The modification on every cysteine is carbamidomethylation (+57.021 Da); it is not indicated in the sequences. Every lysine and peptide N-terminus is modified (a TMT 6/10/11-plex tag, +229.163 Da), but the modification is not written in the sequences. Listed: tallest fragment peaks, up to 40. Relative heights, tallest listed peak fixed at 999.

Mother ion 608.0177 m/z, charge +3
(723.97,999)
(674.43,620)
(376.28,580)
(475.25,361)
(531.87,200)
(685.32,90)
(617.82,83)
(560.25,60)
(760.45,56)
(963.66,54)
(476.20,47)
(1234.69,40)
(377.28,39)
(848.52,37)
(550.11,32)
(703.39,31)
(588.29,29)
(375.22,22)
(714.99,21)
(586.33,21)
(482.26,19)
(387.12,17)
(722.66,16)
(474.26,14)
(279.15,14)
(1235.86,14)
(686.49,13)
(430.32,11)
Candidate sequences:
#1 DVAAVYDVGDLVK, 99%
Modified residues: only the fixed ones
Intensity explained: 94%
Backbone bonds with an ion: 9 of 12
Protein's organism: Paratrimastix pyriformis
Precursor neutral mass: 1821.031 Da
Residues whose order the peaks leave open: D1-A4
Annotated peaks: y1 (376.28); y1 M+1 (377.28); y2 (475.25); y2 M+1 (476.20); b8++ (531.87); b4 (586.33); y3 (588.29); b10++ (617.82); b11++ (674.43); b5 (685.32); b5 M+1 (686.49); y4 (703.39); b12-H2O++ (714.99); b12++ (723.97); y5 (760.45); b6 (848.52); b7 (963.66); b10 (1234.69); b10 M+1 (1235.86)

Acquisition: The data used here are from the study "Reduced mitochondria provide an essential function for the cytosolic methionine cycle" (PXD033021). The sample under study is from Paratrimastix pyriformis. Conditions of this sample: material: cells; tmt channels: differential centrifugation subcellular fractions (LOPIT). The digestion used trypsin. The peptide ions were fragmented by CID; the mass spectrometer was Orbitrap Fusion. Low-resolution MS/MS; allow 0.5 m/z on fragment masses.